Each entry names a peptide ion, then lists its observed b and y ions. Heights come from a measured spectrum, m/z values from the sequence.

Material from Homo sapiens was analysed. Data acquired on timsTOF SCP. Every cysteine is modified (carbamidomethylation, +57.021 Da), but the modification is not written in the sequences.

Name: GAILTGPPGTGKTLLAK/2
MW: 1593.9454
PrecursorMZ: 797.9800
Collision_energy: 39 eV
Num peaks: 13
242.150 21 b3
331.234 42 y3
355.234 100 b4
444.318 32 y4
456.282 53 b5
513.303 54 b6
545.366 35 y5
610.356 46 b7
730.482 9 y7
764.430 10 b9
985.604 33 y10
1082.657 67 y11
1139.678 9 y12

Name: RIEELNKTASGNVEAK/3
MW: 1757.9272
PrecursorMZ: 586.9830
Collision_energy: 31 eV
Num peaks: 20
218.150 71 y2
347.193 69 y3
352.682 90 y7++
442.253 41 b7++
492.777 100 b8++
502.772 68 y10++
528.278 64 b4
528.296 51 b9++
559.794 73 y11++
571.812 23 b10++
600.323 89 b11++
617.325 54 y6
641.362 53 b5
704.357 76 y7
706.878 40 b13++
755.405 61 b6
775.394 87 y8
876.442 43 y9
883.500 23 b7
1004.537 43 y10

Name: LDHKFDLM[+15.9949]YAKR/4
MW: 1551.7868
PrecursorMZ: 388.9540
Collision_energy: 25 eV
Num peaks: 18
229.118 40 b2
269.161 35 y4++
303.214 43 y2
321.174 40 b5++
342.679 49 y5++
366.177 36 b3
374.251 100 y3
378.687 40 b6++
399.221 22 y6++
456.734 23 y7++
530.268 11 y8++
537.314 87 y4
590.279 23 b9++
594.316 44 y9++
684.350 26 y5
756.367 38 b6
869.452 5 b7
912.461 11 y7

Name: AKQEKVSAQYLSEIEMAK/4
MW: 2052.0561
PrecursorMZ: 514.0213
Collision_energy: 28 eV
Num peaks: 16
218.150 86 y2
328.198 100 b3
349.190 92 y3
386.222 79 b7++
457.241 74 b4
478.233 60 y4
485.769 75 b9++
542.273 86 y9++
591.317 78 y5
684.404 46 b6
720.360 40 y6
731.880 67 b13++
807.392 39 y7
842.473 87 b8
920.476 51 y8
970.532 34 b9

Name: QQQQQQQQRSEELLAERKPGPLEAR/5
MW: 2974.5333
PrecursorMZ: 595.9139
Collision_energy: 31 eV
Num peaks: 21
246.156 34 y2
257.124 44 b2
293.171 49 y5++
370.208 55 y7++
375.199 44 y3
385.183 21 b3
488.283 30 y4
512.307 28 y9++
576.828 46 y10++
585.336 50 y5
612.346 100 y11++
641.300 17 b5
642.357 31 y6
668.888 96 y12++
725.430 39 y13++
739.410 42 y7
763.851 25 b12++
789.952 28 y14++
820.393 51 b13++
854.473 22 y15++
867.505 31 y8

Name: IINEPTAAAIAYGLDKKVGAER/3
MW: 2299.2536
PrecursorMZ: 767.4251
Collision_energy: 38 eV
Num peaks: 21
227.175 57 b2
341.218 93 b3
432.220 81 y4
470.261 100 b4
531.289 68 y5
536.809 87 y10++
567.314 100 b5
618.341 32 y11++
653.859 92 y12++
659.383 43 y6
710.401 64 y13++
745.920 92 y14++
787.478 99 y7
816.957 29 y16++
867.481 99 y17++
881.473 31 b9
902.505 60 y8
916.007 88 y18++
1037.550 48 y20++
1072.611 12 y10
1306.711 52 y12

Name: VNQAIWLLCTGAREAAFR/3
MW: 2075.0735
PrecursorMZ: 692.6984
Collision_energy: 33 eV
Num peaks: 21
214.119 30 b2
297.156 22 y5++
342.177 99 b3
375.206 19 y6++
393.224 5 y3
413.214 30 b4
464.262 30 y4
489.759 34 y9++
526.298 25 b5
569.775 69 y10++
593.304 24 y5
626.317 78 y11++
682.859 78 y12++
712.378 24 b6
775.898 100 y13++
825.462 27 b7
832.440 55 y14++
867.959 54 y15++
931.988 42 y16++
978.512 30 y9
989.010 15 y17++

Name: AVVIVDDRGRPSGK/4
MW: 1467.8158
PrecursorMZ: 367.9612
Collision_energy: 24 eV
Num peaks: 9
291.166 83 y3
379.225 100 y7++
388.219 99 y4
436.738 49 y8++
494.252 63 y9++
543.786 63 y10++
600.328 70 y11++
601.342 47 y6
649.862 41 y12++

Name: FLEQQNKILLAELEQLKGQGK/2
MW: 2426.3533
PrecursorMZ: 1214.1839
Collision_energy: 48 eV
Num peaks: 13
261.160 71 b2
332.193 50 y3
389.214 60 y4
390.202 50 b3
517.309 58 y5
518.261 10 b4
630.393 34 y6
758.452 39 y7
887.495 100 y8
888.457 34 b7
1000.579 90 y9
1001.541 46 b8
1200.658 34 y11

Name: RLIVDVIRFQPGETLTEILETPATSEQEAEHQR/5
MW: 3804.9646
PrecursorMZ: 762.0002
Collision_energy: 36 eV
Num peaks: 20
383.277 35 b3
440.236 12 y3
483.316 71 b8++
556.851 80 b9++
569.279 27 y4
597.372 40 b5
620.880 100 b10++
691.818 95 y12++
696.440 65 b6
697.917 58 b12++
742.342 73 y13++
762.438 71 b13++
769.359 74 y6
806.864 69 y14++
812.962 67 b14++
869.504 35 b15++
897.417 73 y7
965.625 15 b8
984.549 91 b17++
1113.492 58 y9

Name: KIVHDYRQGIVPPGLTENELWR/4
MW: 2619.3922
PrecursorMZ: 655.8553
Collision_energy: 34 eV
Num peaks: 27
341.255 19 b3
361.198 48 y2
423.709 47 y6++
474.233 61 y7++
474.282 83 y3
478.314 40 b4
520.785 45 b8++
530.775 43 y8++
549.296 78 b9++
593.341 74 b5
603.325 48 y4
605.838 57 b10++
655.372 100 b11++
656.338 99 y11++
703.899 48 b12++
705.872 50 y12++
717.368 29 y5
752.425 45 b13++
780.936 66 b14++
837.478 43 b15++
846.410 71 y6
888.002 42 b16++
947.458 25 y7
1117.564 24 y9
1130.608 34 b20++
1210.669 17 b10
1311.669 31 y11